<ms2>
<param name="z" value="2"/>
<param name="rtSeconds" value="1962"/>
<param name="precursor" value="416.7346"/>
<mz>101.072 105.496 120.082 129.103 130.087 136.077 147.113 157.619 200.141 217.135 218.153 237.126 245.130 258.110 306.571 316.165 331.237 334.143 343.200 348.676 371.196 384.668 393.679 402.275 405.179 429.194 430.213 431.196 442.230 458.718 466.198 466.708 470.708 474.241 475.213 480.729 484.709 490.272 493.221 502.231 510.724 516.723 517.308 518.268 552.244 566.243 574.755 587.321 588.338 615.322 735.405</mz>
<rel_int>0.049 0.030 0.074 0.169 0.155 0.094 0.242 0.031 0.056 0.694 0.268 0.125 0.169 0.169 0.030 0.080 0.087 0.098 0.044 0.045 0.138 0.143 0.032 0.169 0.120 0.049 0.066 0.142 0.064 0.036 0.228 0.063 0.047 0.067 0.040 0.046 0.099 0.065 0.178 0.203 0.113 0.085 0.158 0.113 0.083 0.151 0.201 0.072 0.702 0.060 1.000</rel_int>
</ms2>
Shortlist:
1. AMLDAIAK	98%
PTMs: none
Chemical formula: C36H65N9O11S
Precursor error: +2.7 ppm
Intensity explained: 27%
Order not shown by the fragments: A1-L3
Fragment ions: 129.103 y1-H2O, 130.087 y1-NH3, 147.113 y1, 200.141 y2-H2O, 218.153 y2, 316.165 b3, 331.237 y3, 371.196 DAIA internal, 402.275 y4, 431.196 b4, 474.241 a5, 502.231 b5, 517.308 y5, 615.322 b6

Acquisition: The digest was prepared with trypsin. Setup: Orbitrap Exploris 480, HCD.